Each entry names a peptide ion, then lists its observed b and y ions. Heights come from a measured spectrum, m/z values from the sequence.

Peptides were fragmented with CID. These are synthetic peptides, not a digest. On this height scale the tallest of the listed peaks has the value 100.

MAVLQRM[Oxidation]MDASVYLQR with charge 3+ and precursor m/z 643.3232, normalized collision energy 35
175.119 ... 1 y1;
203.085 ... 6 b2;
290.166 ... 1 y4^2;
302.153 ... 13 b3;
303.178 ... 9 y2;
339.700 ... 2 y5^2;
350.202 ... 2 b6^2;
383.216 ... 2 y6^2;
415.237 ... 5 b4;
416.262 ... 24 y3;
418.735 ... 2 y7^2;
423.720 ... 7 b7^2;
476.248 ... 2 y8^2;
489.240 ... 5 b8^2;
543.296 ... 6 b5;
546.754 ... 42 b9^2;
579.325 ... 100 y4;
582.272 ... 38 b10^2;
615.286 ... 21 y10^2;
625.788 ... 40 b11^2;
675.322 ... 20 b12^2;
678.393 ... 28 y5;
693.337 ... 19 y11^2;
699.397 ... 2 b6;
756.854 ... 37 b13^2;
757.366 ... 37 y12^2;
765.425 ... 32 y6;
813.908 ... 73 y13^2;
836.462 ... 18 y7;
846.432 ... 3 b7;
863.442 ... 57 y14^2;
877.425 ... 5 b15^2;
898.961 ... 18 y15^2;
951.489 ... 10 y8;
977.473 ... 1 b8;
1082.530 ... 2 y9;
1092.500 ... 3 b9;
1163.537 ... 3 b10;
1229.565 ... 1 y10;
1250.569 ... 2 b11;
1349.637 ... 1 b12;
1385.666 ... 1 y11;
1512.701 ... 1 b13;
1513.725 ... 1 y12

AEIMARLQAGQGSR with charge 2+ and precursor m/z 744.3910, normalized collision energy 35
262.151 ... 1 y2;
314.171 ... 4 b3;
319.172 ... 2 y3;
352.178 ... 1 y7^2;
393.221 ... 1 b7^2;
445.212 ... 1 b4;
447.231 ... 2 y4;
457.250 ... 1 b8^2;
486.770 ... 1 y9^2;
504.252 ... 7 y5;
516.249 ... 2 b5;
521.279 ... 2 b10^2;
522.289 ... 3 y10^2;
575.290 ... 9 y6;
585.308 ... 3 b11^2;
587.809 ... 5 y11^2;
644.351 ... 100 y12^2;
657.335 ... 2 b13^2;
672.350 ... 9 b6;
703.348 ... 12 y7;
785.434 ... 3 b7;
816.432 ... 15 y8;
913.492 ... 9 b8;
972.533 ... 1 y9;
984.530 ... 6 b9;
1041.551 ... 3 b10;
1043.570 ... 1 y10;
1169.609 ... 5 b11;
1174.611 ... 1 y11;
1226.631 ... 2 b12;
1287.695 ... 1 y12;
1313.663 ... 6 b13

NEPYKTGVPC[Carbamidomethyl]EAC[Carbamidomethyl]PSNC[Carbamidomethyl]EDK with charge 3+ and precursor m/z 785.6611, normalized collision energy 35
244.093 ... 4 b2;
262.140 ... 1 y2;
276.110 ... 1 y4^2;
333.132 ... 1 y5^2;
341.146 ... 1 b3;
367.179 ... 1 b6^2;
376.648 ... 1 y6^2;
391.182 ... 1 y3;
425.174 ... 5 y7^2;
504.209 ... 1 b4;
505.189 ... 8 y8^2;
540.708 ... 1 y9^2;
551.213 ... 3 y4;
573.766 ... 1 b10^2;
605.229 ... 1 y10^2;
632.304 ... 5 b5;
638.287 ... 5 b11^2;
665.256 ... 5 y5;
673.806 ... 6 b12^2;
685.245 ... 1 y11^2;
733.352 ... 1 b6;
733.771 ... 100 y12^2;
752.288 ... 3 y6;
753.821 ... 39 b13^2;
790.373 ... 1 b7;
802.348 ... 1 b14^2;
811.816 ... 1 y14^2;
845.864 ... 2 b15^2;
849.341 ... 50 y7;
862.340 ... 4 y15^2;
889.441 ... 45 b8;
902.885 ... 3 b16^2;
926.387 ... 1 y16^2;
982.900 ... 2 b17^2;
986.494 ... 1 b9;
1007.919 ... 1 y17^2;
1009.371 ... 16 y8;
1080.408 ... 6 y9;
1104.935 ... 3 b19^2;
1120.966 ... 1 y19^2;
1146.525 ... 1 b10;
1209.451 ... 2 y10;
1275.567 ... 1 b11;
1346.604 ... 3 b12;
1369.482 ... 1 y11;
1466.534 ... 1 y12;
1506.635 ... 2 b13;
1565.603 ... 1 y13

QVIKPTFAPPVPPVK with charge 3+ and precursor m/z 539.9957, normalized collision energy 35
172.121 ... 1 y3^2;
220.647 ... 1 y4^2;
228.134 ... 1 b2;
235.160 ... 1 b4^2;
246.181 ... 1 y2;
270.181 ... 1 y5^2;
318.708 ... 1 y6^2;
334.211 ... 1 b6^2;
341.218 ... 1 b3;
343.234 ... 1 y3;
367.234 ... 100 y7^2;
402.753 ... 7 y8^2;
440.287 ... 2 y4;
443.263 ... 9 b8^2;
469.313 ... 2 b4;
476.287 ... 1 y9^2;
491.790 ... 8 b9^2;
540.316 ... 1 b10^2;
566.366 ... 1 b5;
575.337 ... 1 y11^2;
589.850 ... 1 b11^2;
636.408 ... 20 y6;
638.377 ... 1 b12^2;
639.384 ... 1 y12^2;
667.414 ... 1 b6;
686.903 ... 1 b13^2;
695.926 ... 12 y13^2;
733.461 ... 26 y7;
736.437 ... 2 b14^2;
745.461 ... 1 y14^2;
804.498 ... 1 y8;
814.482 ... 2 b7;
885.519 ... 14 b8;
951.566 ... 1 y9;
982.572 ... 1 b9;
1149.667 ... 1 y11;
1178.693 ... 1 b11

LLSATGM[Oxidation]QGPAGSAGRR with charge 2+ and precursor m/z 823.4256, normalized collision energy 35
314.207 ... 16 b3;
331.220 ... 36 y2;
385.245 ... 22 b4;
386.215 ... 79 y8^2;
388.242 ... 21 y3;
459.279 ... 41 y4;
486.292 ... 65 b5;
543.314 ... 22 b6;
546.311 ... 30 y5;
552.272 ... 28 y11^2;
603.332 ... 35 y6;
631.307 ... 61 y13^2;
666.826 ... 58 y14^2;
674.369 ... 6 y7;
690.349 ... 47 b7;
710.341 ... 100 y15^2;
736.370 ... 32 b16^2;
771.422 ... 69 y8;
818.408 ... 6 b8;
828.443 ... 18 y9;
875.429 ... 18 b9;
956.502 ... 8 y10;
972.482 ... 31 b10;
1043.519 ... 22 b11;
1100.541 ... 12 b12;
1103.537 ... 11 y11;
1160.559 ... 62 y12;
1187.573 ... 6 b13;
1258.610 ... 10 b14;
1261.607 ... 23 y13;
1315.631 ... 12 b15;
1332.644 ... 3 y14;
1471.732 ... 53 b16;
1532.760 ... 2 y16

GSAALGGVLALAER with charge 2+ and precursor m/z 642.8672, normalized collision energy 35
216.098 ... 1 b3;
287.135 ... 9 b4;
304.162 ... 13 y2;
375.199 ... 34 y3;
386.240 ... 1 y7^2;
400.219 ... 23 b5;
414.751 ... 1 y8^2;
443.261 ... 1 y9^2;
457.241 ... 10 b6;
488.283 ... 40 y4;
514.262 ... 4 b7;
559.320 ... 54 y5;
570.840 ... 3 y12^2;
613.330 ... 19 b8;
614.356 ... 7 y13^2;
672.404 ... 49 y6;
726.414 ... 27 b9;
771.472 ... 11 y7;
797.452 ... 26 b10;
828.494 ... 36 y8;
885.515 ... 100 y9;
910.536 ... 25 b11;
981.573 ... 13 b12;
998.599 ... 18 y10;
1069.636 ... 2 y11;
1110.615 ... 4 b13;
1140.674 ... 1 y12

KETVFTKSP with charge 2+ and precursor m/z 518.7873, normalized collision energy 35
203.103 ... 31 y2;
258.145 ... 7 b2;
290.160 ... 2 y5^2;
331.198 ... 1 y3;
359.193 ... 2 b3;
390.219 ... 1 y7^2;
432.245 ... 6 y4;
458.261 ... 15 b4;
461.256 ... 88 b8^2;
579.314 ... 5 y5;
605.329 ... 11 b5;
678.382 ... 5 y6;
706.377 ... 21 b6;
779.430 ... 9 y7;
834.472 ... 100 b7;
908.472 ... 20 y8;
921.504 ... 30 b8

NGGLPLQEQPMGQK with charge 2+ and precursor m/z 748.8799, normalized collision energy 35
229.093 ... 9 b3;
275.171 ... 1 y2;
332.193 ... 2 y3;
342.177 ... 12 b4;
409.197 ... 1 y7^2;
439.230 ... 1 b5;
463.233 ... 1 y4;
473.227 ... 1 y8^2;
552.314 ... 2 b6;
560.286 ... 21 y5;
578.295 ... 70 y10^2;
634.837 ... 7 y11^2;
663.348 ... 9 y12^2;
680.373 ... 3 b7;
688.345 ... 7 y6;
691.858 ... 8 y13^2;
809.415 ... 4 b8;
817.387 ... 8 y7;
937.474 ... 13 b9;
945.446 ... 9 y8;
1034.526 ... 1 b10;
1058.530 ... 3 y9;
1155.583 ... 100 y10;
1165.567 ... 2 b11;
1222.589 ... 1 b12;
1268.667 ... 1 y11;
1350.647 ... 4 b13